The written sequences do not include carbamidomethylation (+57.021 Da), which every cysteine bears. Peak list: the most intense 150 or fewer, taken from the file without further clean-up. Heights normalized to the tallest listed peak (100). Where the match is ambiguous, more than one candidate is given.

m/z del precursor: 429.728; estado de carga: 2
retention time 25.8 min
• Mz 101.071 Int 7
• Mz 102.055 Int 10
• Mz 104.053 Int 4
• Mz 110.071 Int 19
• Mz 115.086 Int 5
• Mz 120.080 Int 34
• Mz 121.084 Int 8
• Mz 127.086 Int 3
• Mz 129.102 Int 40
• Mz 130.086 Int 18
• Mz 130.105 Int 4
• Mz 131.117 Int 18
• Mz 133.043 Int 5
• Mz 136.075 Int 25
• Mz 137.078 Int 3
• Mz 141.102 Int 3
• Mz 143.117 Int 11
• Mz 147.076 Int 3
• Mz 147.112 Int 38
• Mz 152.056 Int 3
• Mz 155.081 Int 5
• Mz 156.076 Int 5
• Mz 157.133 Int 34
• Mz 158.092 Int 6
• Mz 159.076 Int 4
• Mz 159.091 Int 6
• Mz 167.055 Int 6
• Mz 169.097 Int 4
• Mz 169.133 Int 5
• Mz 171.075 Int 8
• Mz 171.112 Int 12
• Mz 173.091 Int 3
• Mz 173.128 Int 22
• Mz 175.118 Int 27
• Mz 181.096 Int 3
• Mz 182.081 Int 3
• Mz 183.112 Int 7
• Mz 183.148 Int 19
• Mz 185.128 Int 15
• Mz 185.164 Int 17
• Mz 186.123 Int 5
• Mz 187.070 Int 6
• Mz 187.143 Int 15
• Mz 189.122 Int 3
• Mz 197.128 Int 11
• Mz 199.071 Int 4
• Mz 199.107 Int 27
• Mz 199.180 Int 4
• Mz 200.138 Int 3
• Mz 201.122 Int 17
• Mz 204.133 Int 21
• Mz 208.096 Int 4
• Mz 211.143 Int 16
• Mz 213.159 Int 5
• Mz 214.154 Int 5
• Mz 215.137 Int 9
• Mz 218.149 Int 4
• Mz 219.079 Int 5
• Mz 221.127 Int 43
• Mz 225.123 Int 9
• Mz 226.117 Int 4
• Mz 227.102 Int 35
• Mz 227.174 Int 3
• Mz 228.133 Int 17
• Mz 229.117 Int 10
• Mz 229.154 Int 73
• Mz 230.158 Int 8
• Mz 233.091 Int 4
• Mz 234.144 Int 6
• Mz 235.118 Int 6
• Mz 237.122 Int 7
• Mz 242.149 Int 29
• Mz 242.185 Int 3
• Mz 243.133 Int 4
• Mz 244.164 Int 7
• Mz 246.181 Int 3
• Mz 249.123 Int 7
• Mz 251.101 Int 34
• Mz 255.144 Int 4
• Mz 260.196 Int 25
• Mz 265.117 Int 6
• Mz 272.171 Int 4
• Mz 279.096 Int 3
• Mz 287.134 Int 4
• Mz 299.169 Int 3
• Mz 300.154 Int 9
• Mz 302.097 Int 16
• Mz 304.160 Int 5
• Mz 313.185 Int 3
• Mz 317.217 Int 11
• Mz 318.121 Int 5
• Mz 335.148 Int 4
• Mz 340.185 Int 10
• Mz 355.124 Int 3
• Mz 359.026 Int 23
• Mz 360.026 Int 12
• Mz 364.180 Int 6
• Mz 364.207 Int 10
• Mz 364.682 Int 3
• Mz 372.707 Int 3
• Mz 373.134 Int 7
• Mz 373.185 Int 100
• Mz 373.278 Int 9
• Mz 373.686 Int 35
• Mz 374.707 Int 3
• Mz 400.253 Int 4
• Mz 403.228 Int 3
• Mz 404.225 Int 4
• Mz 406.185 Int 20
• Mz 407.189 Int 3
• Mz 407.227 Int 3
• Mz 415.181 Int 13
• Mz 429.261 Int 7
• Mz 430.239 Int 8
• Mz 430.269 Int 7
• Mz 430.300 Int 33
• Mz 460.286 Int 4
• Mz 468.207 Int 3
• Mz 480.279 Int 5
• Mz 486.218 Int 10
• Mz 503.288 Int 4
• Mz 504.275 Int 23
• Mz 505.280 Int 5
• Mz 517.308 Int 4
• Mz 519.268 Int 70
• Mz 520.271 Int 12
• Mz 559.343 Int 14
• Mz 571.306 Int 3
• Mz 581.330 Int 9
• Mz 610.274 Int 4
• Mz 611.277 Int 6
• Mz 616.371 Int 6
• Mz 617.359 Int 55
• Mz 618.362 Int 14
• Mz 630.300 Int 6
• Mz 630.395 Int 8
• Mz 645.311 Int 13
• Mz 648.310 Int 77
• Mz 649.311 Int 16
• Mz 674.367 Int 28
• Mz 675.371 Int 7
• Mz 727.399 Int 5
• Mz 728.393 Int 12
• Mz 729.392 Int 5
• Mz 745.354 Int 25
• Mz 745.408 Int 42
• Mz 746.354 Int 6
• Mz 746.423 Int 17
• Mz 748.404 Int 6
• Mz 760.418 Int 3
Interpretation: LPELACR
Confidence: 99%
Mods: only the fixed ones
Share of listed intensity explained: 24%
Backbone bonds with an ion: 6 of 6
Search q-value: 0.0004
Residues the ladder does not order: none
Assigned peaks: 373.19 = y6(2+) | 648.31 = y5 | 519.27 = y4 | 373.69 = y6(2+) isotope | 175.12 = y1 | 406.19 = y3 | 183.15 = a2 | 211.14 = b2 | 649.31 = y5 isotope | 520.27 = y4 isotope | 340.19 = b3 | 102.06 = E immonium | 630.30 = y5-18 | 158.09 = y1-17 | 364.18 = y6-18(2+) | 133.04 = C(cam) immonium | 318.12 = y2-17 | 335.15 = y2 | 407.19 = y3 isotope | 364.68 = y6-18(2+) isotope

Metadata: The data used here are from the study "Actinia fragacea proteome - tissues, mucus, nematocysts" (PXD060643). Taxonomy: Actinia fragacea. Sample details: extract: SDT buffer protein extract, trypsin digest. Peptides were produced with trypsin as the protease. The peptide ions were fragmented by HCD; the mass spectrometer was Q Exactive HF.